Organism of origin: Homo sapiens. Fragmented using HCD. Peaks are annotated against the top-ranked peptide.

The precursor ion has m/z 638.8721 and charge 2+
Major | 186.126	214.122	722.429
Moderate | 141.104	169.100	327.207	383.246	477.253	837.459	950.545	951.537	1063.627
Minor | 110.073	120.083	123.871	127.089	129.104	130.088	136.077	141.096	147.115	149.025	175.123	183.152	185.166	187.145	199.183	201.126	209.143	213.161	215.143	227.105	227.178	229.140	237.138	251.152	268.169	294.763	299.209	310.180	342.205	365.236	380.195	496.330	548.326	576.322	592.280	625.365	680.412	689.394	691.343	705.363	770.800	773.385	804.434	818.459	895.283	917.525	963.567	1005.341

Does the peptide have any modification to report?
No, none to report.

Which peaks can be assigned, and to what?
110.073 H immonium, 129.104 y1-H2O, 130.088 y1-NH3, 147.115 y1, 185.166 int(VL-CO), 186.126 a2, 199.183 int(LL-CO), 209.143 int(HV-CO), 213.161 int(VL), 214.122 b2, 227.105 int(PE), 227.178 int(LL), 237.138 int(HV), 251.152 int(LH), 299.209 a3, 310.180 b3-NH3, 327.207 b3, 342.205 int(LLD), 365.236 y3-H2O, 380.195 int(ELH), 383.246 y3, 477.253 int(PELH), 496.330 y4, 576.322 int(PELHV), 722.429 y6, 837.459 y7, 950.545 y8, 1063.627 y9

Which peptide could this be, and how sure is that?
NVLLDPELHVK (99%)

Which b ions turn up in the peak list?
b2 and b3.

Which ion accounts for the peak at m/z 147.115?
The ion y1 gives the peak at m/z 147.115; it corresponds to the last residue (K), charge 1+.

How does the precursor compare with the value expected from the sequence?
Error in ppm: +8.6 (calculated m/z 638.8666).